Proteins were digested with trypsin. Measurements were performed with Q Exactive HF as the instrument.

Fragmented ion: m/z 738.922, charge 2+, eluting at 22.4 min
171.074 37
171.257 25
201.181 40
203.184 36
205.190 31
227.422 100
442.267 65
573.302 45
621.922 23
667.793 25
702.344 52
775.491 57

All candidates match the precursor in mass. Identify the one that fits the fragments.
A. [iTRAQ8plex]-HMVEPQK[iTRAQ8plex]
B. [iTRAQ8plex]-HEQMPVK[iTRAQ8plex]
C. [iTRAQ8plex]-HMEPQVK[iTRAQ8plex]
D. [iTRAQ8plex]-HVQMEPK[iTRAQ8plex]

(C)

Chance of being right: 85%
Fragment assignments: 442.267 = b(1)+ | 775.491 = y(4)+ | 702.344 = b(3)+ | 573.302 = b(2)+